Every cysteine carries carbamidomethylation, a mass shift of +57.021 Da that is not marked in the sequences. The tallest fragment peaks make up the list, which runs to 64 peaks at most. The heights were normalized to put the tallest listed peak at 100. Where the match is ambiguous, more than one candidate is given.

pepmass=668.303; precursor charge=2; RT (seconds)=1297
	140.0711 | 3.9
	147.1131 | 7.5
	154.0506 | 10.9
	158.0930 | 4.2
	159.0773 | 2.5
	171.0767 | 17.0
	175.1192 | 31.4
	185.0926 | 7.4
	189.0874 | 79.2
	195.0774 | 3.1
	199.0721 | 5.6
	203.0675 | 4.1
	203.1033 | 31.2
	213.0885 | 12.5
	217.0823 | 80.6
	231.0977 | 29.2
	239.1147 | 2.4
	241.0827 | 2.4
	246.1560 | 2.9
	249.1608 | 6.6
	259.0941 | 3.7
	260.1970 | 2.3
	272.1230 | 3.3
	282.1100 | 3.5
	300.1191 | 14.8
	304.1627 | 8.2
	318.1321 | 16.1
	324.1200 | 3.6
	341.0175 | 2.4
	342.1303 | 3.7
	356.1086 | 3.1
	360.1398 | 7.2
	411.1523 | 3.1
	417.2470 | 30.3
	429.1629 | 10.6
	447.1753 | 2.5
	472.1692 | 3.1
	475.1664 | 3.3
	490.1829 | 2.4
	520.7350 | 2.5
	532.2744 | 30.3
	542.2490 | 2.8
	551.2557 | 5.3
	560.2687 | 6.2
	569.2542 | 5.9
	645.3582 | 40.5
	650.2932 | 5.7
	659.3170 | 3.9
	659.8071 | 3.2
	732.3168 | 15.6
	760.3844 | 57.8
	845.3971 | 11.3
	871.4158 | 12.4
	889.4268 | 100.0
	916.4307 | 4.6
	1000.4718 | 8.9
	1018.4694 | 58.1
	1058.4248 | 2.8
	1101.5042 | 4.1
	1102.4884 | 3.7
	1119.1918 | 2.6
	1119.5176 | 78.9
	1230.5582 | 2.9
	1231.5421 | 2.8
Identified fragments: 158.0930 is y1-NH3, 175.1192 is y1, 189.0874 is a2, 199.0721 is b2-H2O, 203.1033 is internal-ET-CO, 213.0885 is internal-ET-H2O, 217.0823 is b2, 231.0977 is internal-ET, 241.0827 is internal-EE-H2O, 259.0941 is internal-EE, 300.1191 is b3-H2O, 304.1627 is y2, 318.1321 is b3, 342.1303 is internal-ETE-H2O, 360.1398 is internal-ETE, 417.2470 is y3, 429.1629 is b4-H2O, 447.1753 is b4, 475.1664 is internal-TEED, 532.2744 is y4, 551.2557 is y9-H2O 2+, 560.2687 is y9 2+, 645.3582 is y5, 760.3844 is y6, 871.4158 is y7-H2O, 889.4268 is y7, 1018.4694 is y8, 1101.5042 is y9-H2O, 1102.4884 is y9-NH3, 1119.5176 is y9, 1230.5582 is y10-H2O, 1231.5421 is y10-NH3
Matches:
#1 SETEEDLDLER (99%)
Elemental formula: C53H86N14O26; Calculated monoisotopic mass: 1334.5838 Da; Explained intensity: 83%; Cleavages seen: 9 of 10; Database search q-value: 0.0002; Order not fixed by the main ion series: S1-E2

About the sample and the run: Recorded for this sample: organism: Plasmodium falciparum; strain: NF54; extract: streptavidin pull-down of biotinylated proteins; method: nanoLC-MS/MS Orbitrap Exploris 480 DDA positive mode. Protease: trypsin. The method of fragmentation was HCD.